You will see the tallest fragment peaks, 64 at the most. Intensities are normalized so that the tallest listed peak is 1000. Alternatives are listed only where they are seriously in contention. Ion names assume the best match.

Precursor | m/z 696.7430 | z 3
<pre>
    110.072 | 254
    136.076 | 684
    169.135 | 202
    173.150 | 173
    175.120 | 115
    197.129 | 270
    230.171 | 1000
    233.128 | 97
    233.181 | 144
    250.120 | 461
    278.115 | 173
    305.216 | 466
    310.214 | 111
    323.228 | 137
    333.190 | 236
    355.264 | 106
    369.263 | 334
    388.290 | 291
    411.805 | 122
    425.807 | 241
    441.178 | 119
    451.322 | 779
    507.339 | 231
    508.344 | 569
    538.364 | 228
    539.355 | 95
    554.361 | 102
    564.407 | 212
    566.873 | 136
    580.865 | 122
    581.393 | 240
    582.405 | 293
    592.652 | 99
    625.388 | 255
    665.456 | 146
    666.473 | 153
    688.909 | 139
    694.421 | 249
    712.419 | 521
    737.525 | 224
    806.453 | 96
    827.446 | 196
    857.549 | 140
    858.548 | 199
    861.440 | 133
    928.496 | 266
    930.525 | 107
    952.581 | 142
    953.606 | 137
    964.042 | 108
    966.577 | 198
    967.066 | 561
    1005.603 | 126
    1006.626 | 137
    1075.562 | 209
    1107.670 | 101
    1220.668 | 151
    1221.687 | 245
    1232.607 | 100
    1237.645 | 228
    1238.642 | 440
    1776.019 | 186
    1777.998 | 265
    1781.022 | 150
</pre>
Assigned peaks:
y1: 451.322
immonium Y: 136.076
y4: 712.419
whole tag: 305.216
b1(2+): 369.263
y6: 928.496
y3: 625.388
b2(2+): 425.807
b3(2+): 507.339
b1: 737.525
y7: 1075.562
y5: 827.446
b6(2+): 688.909
Peptide candidates: {"(tmtpro)-K(tmtpro)IYFTDSSSK(tmtpro)": 0.90}
Theoretical neutral mass: 2087.2084 Da | Precursor mass error: -0.6 ppm | Intensity explained: 30% | Bonds covered: 8 of 9 | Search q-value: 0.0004 | Species: Mus musculus

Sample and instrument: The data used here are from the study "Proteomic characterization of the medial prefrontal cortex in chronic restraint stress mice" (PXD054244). organism=Mus musculus. The sample: material: medial prefrontal cortex. Peptides were generated by digestion with trypsin. The measurements were made on Orbitrap Fusion Lumos.